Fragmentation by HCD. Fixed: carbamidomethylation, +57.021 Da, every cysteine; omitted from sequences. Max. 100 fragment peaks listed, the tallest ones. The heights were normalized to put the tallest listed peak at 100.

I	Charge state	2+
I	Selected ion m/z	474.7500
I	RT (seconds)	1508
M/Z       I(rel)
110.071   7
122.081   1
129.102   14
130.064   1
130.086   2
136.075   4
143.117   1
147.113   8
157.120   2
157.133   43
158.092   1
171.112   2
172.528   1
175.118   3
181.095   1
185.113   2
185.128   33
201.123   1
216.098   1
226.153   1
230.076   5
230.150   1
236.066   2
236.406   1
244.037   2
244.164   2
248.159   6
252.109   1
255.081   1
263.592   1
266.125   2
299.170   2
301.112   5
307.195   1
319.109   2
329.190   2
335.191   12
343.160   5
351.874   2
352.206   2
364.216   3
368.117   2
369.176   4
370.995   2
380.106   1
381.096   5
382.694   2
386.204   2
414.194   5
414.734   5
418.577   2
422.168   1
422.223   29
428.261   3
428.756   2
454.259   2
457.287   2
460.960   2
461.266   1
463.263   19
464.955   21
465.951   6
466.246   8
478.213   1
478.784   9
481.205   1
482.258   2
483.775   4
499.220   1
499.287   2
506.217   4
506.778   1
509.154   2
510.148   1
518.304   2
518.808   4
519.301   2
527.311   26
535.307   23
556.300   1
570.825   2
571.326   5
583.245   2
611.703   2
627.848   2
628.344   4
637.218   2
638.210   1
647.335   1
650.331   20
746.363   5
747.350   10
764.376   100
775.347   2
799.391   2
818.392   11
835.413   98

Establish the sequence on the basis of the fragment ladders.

With a charge of 2+, the precursor at m/z 474.7500 amounts to 947.485 Da as a neutral molecule.

y ions, from the C-terminus, starting at water plus a proton (19.018):
y1 147.113: +128.095 = K
y2 248.159: +101.046 = T
y3 335.191: +87.032 = S
y4 422.223: +87.032 = S
y5 535.307: +113.084 = L/I
y6 650.331: +115.024 = D
y7 764.376: +114.045 = N
y8 835.413: +71.037 = A
MH+ minus the last y ion: 113.08 = L/I

The b series is read from the N-terminus and starts from a proton (1.007):
b2 185.128: +184.121 = maybe A + L/I; order not shown
b3 299.170: +114.042 = N
b4 414.194: +115.024 = D

So the match is IANDISSTK, and its mass works out to 947.492 Da. The mass differences alone cannot distinguish L from I.

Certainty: highly likely
Peak labels: {"y1-H2O": 129.102, "y1-NH3": 130.086, "y1": 147.113, "a2": 157.133, "b2": 185.128, "IS internal": 201.123, "ND internal": 230.076, "y2-H2O": 230.150, "y2": 248.159, "b3": 299.170, "AND internal": 301.112, "y3": 335.191, "NDI internal": 343.160, "y7^2": 382.694, "a4": 386.204, "b4": 414.194, "y4": 422.223, "y5": 535.307, "y6": 650.331, "y7-H2O": 746.363, "y7-NH3": 747.350, "y7": 764.376, "y8-NH3": 818.392, "y8": 835.413}